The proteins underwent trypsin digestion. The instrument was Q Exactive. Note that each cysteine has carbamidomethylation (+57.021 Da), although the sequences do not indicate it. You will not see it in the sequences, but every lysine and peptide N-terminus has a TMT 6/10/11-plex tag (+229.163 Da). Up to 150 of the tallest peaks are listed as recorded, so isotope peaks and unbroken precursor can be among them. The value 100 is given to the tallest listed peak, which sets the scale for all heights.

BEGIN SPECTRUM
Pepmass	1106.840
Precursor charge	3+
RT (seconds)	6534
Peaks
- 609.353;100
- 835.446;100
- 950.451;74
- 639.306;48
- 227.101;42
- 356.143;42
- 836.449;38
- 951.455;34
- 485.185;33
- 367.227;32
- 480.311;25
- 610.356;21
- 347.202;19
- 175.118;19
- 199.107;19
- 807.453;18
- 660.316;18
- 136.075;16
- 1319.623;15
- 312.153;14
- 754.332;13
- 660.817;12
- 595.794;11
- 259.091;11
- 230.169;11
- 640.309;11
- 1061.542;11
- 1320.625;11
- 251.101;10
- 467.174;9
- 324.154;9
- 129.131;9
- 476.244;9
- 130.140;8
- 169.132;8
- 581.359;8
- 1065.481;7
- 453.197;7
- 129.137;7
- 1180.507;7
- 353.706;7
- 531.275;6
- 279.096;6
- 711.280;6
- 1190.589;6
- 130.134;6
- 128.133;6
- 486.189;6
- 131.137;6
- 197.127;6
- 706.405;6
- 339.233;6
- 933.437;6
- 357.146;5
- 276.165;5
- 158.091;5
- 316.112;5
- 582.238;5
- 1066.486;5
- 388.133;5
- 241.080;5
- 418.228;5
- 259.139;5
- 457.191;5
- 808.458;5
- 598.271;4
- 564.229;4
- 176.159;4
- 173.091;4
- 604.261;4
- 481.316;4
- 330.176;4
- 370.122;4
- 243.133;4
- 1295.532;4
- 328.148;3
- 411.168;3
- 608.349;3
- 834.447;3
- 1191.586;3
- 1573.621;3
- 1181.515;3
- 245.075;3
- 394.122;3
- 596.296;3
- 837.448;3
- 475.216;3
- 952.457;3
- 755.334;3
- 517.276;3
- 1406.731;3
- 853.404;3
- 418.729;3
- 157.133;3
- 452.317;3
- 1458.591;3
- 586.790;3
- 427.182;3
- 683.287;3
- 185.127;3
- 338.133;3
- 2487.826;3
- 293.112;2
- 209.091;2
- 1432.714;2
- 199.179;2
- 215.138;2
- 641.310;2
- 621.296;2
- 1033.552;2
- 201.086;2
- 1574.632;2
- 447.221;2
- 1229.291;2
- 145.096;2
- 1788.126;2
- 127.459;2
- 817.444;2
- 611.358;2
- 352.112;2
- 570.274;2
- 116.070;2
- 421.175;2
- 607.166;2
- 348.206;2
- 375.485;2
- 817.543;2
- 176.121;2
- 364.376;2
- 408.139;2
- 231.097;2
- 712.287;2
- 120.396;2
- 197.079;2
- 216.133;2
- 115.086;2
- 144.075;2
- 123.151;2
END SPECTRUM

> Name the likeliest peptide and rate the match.
HLEPEPEEEIIAEDYDDDPVDYEATR (very strong)

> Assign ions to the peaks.
ion	m/z
b3	609.353
b5	835.446
y8	950.451
y5	639.306
int. EP	227.101
int. EPE	356.143
b5 M+1	836.449
y8 M+1	951.455
int. EPEE	485.185
b1	367.227
b2	480.311
b3 M+1	610.356
y3	347.202
y1	175.118
int. EP-CO	199.107
a5	807.453
b9^2	660.316
imm(Y)	136.075
b9	1319.623
int. DPV	312.153
y6	754.332
b9^2 M+1	660.817
b8^2	595.794
int. EE	259.091
whole tag	230.169
y5 M+1	640.309
b7	1061.542
b9 M+1	1320.625
int. DY-CO	251.101
int. PEP	324.154
reporter ion	129.131
y4	476.244
reporter ion	130.140
int. PV-CO	169.132
a3	581.359
y9	1065.481
int. EPEP	453.197
reporter ion	129.137
y10	1180.507
b4^2	353.706
b7^2	531.275
int. DY	279.096
int. PEPEEE	711.280
b8	1190.589
reporter ion	130.134
reporter ion	128.133
int. EPEE M+1	486.189
reporter ion	131.137
int. PV	197.127
b4	706.405
a1	339.233
int. EPE M+1	357.146
y2	276.165
y1-NH3	158.091
int. AED	316.112
y10-NH3^2	582.238
y9 M+1	1066.486
int. EEE	388.133
int. EE-H2O	241.080
b5^2	418.228
y2-NH3	259.139
a5 M+1	808.458
int. PEEEI	598.271
int. AT	173.091
int. PVDYE	604.261
b2 M+1	481.316
y3-NH3	330.176
int. EEE-H2O	370.122
int. LE	243.133
y11	1295.532
b8 M+1	1191.586
y13	1573.621
y10 M+1	1181.515
int. ED	245.075
int. DYD	394.122
b8^2 M+1	596.296
b5 M+2	837.448
int. PVDY	475.216
y8 M+2	952.457
y6 M+1	755.334
y7	853.404
b5^2 M+1	418.729
int. IA-CO	157.133
a2	452.317
y12	1458.591
b8-H2O^2	586.790
int. DDPV	427.182
int. IA	185.127
int. EPE-H2O	338.133
int. YE	293.112
int. EP-H2O	209.091
b10	1432.714
int. LE-CO	215.138
y5 M+2	641.310
y5-H2O	621.296
a7	1033.552
int. AE	201.086
y13 M+1	1574.632
int. AT-CO	145.096
b5-H2O	817.444
b3 M+2	611.358
y3 M+1	348.206
y1 M+1	176.121
int. EDY	408.139
int. EE-CO	231.097
int. PEPEEE M+1	712.287